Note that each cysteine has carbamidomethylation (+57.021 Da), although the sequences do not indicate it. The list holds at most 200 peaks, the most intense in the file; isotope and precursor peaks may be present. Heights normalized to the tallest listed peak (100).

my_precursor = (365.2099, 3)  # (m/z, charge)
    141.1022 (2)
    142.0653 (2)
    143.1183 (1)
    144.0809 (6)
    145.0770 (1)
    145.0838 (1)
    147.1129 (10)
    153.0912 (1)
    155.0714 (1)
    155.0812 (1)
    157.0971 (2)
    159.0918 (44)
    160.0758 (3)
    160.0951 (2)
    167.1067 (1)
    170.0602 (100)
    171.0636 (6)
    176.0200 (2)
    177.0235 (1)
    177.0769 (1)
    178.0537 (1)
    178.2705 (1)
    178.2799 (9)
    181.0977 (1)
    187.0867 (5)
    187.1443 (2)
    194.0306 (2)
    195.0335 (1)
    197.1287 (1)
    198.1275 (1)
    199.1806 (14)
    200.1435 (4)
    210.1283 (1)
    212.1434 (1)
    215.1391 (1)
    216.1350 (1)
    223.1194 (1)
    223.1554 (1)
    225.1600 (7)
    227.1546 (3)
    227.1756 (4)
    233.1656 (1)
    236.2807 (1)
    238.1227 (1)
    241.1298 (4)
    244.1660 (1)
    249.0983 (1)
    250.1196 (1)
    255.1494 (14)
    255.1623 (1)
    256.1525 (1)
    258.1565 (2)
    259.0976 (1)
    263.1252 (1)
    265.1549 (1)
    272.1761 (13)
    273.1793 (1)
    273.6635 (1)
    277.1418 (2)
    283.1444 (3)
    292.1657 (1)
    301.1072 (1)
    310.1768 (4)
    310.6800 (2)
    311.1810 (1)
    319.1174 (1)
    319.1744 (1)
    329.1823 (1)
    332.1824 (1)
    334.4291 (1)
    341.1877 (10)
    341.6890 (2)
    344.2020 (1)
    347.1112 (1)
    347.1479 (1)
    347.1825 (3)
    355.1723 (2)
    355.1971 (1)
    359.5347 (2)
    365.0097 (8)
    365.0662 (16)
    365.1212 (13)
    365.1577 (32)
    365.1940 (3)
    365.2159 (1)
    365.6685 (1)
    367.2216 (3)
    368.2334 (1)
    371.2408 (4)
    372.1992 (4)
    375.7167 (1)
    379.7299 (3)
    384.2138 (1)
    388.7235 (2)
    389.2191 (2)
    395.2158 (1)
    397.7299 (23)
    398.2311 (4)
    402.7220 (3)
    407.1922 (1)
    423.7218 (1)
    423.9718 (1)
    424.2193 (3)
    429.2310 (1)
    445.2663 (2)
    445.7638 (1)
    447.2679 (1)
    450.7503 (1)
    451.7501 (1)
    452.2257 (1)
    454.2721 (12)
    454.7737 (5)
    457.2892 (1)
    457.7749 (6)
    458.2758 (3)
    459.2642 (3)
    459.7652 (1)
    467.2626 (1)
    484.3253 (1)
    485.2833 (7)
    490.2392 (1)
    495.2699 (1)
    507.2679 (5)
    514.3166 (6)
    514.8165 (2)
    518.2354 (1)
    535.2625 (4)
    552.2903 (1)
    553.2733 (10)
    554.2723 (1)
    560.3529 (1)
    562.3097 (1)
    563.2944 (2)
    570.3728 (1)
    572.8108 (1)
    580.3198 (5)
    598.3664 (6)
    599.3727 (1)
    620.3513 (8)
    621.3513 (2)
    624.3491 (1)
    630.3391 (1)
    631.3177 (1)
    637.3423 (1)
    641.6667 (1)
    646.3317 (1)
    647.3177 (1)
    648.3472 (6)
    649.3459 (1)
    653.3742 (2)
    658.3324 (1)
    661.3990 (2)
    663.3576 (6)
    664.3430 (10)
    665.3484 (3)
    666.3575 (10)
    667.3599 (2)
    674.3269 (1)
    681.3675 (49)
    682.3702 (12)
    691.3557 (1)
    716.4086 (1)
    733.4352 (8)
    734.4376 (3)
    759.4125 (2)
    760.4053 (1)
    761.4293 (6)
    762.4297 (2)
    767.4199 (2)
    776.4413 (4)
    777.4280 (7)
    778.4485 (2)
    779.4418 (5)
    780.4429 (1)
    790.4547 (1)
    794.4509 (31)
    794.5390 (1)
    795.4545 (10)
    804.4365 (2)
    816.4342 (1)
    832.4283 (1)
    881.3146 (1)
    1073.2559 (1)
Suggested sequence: WILTRNYK [0.99]
Modified residues: none
Molecular formula: C52H80N14O12
Calculated mass: 1092.6080 Da
Error: -0.1 ppm
Explained intensity: 44%
Backbone bonds with an ion: 7 of 7
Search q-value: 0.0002
Observed mass: 1092.608 Da
Order not fixed by the main ion series: none
Peaks accounted for: y1 = 147.1129, y2 = 310.1768, y3 = 424.2193, y4 = 580.3198, y5 = 681.3675, y5^2+ = 341.1877, y6 = 794.4509, y6^2+ = 397.7299, y7^2+ = 454.2721, y2-H2O = 292.1657, y3-NH3 = 407.1922, y4-H2O = 562.3097, y4-NH3 = 563.2944, y5-H2O = 663.3576, y5-NH3 = 664.3430, y5-H2O^2+ = 332.1824, y6-H2O = 776.4413, y6-NH3 = 777.4280, y6-H2O^2+ = 388.7235, y6-NH3^2+ = 389.2191, y7-H2O^2+ = 445.2663, b5-NH3 = 653.3742, b6-NH3 = 767.4199, b6-NH3^2+ = 384.2138, a2 = 272.1761, precursor-NH3^3+ = 359.5347, LT-CO internal = 187.1443, LT-H2O internal = 197.1287, IL-CO internal = 199.1806, LT internal = 215.1391, IL internal = 227.1756, TR internal = 258.1565, LTR internal = 371.2408, TRN internal = 372.1992, ILTR internal = 484.3253, LTRN internal = 485.2833, TRNY internal = 535.2625, immonium W = 159.0918, immonium W iso1 = 160.0951, a2 iso1 = 273.1793, y2 iso1 = 311.1810, y5^2+ iso1 = 341.6890, y6^2+ iso1 = 398.2311, y7-H2O^2+ iso1 = 445.7638, y7^2+ iso1 = 454.7737, y5-NH3 iso1 = 665.3484, y5 iso1 = 682.3702, y6 iso1 = 795.4545

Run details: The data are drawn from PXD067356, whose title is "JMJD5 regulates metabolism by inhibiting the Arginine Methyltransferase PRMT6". Organisms in this study: Homo sapiens and Mus musculus. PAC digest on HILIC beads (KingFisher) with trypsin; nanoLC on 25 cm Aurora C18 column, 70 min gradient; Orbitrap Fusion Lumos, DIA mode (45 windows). The proteins underwent trypsin digestion. Precursors were fragmented using HCD; instrument: Orbitrap Fusion Lumos.